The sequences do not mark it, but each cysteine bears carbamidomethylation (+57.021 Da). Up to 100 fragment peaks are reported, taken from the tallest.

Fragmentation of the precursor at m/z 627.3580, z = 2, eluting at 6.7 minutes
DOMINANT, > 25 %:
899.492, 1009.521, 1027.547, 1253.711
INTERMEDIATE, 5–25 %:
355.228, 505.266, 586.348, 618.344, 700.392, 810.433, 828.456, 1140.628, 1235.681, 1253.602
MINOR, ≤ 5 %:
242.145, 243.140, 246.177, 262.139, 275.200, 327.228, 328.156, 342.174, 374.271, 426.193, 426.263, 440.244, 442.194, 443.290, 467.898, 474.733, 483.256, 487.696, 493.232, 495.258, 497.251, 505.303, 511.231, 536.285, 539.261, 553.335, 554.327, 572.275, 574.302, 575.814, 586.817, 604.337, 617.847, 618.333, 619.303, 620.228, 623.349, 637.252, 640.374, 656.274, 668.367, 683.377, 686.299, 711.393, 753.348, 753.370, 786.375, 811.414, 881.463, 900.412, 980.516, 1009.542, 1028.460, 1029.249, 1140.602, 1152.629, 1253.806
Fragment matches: y2 275.20, y3 374.27, y5 586.35, y6 700.39, y7 828.46, y8 899.49, y9 1027.55, y10 1140.63, b3 355.23, b4 426.26, b5 554.33, b6 668.37, y6-NH3 683.38, y7-H2O 810.43, y7-NH3 811.41, y8-H2O 881.46, y9-H2O 1009.54, y9-H2O^2+ 505.27, a6 640.37, precursor-H2O^2+ 618.34, precursor 1253.71, int NPDV 426.19, int PDVK 440.24
ID: LIQAQNPDVKK, very high, 99%
Formula: C55H96N16O17; Mass error: -10.0 ppm; Bonds covered: 8 of 10; Precursor neutral mass: 1252.701 Da; Residues whose order the peaks leave open: P7-D8

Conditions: Digest: trypsin.